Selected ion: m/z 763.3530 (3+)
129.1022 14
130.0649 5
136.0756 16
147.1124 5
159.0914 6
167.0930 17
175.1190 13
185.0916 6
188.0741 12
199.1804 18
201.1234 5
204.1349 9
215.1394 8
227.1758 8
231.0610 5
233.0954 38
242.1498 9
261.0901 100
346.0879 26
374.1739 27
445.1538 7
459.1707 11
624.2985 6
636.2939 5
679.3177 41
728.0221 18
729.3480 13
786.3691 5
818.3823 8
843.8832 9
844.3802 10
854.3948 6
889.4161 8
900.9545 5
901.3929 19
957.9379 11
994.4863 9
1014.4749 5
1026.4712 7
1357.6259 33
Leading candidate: MEIIDDDVPSFHAH(+57.02)GYQEK
Probability correct: 70%
Neutral mass: 2287.037 Da
Assignments: y1 at 147.1124, y5 at 624.2985, y6 at 818.3823, y7 at 889.4161, y8 at 1026.4712, y11 at 1357.6259, y11^2 at 679.3177, y13^2 at 786.3691, y14^2 at 843.8832, y15^2 at 901.3929, y16^2 at 957.9379, y17^2 at 1014.4749, b2 at 261.0901, b3 at 374.1739, y1-18 at 129.1022, a2 at 233.0954, PS internal at 185.0916, II-28 internal at 199.1804, II internal at 227.1758, DD internal at 231.0610, DDD internal at 346.0879, DDDV internal at 445.1538, IDDD internal at 459.1707, imm. Y at 136.0756, y14^2 iso1 at 844.3802

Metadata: The sample comes from Homo sapiens. Conditions of this sample: material: lens fiber cells; extract: urea-insoluble fraction; lens region: cortex. Digestion: trypsin. Setup: Q Exactive, HCD.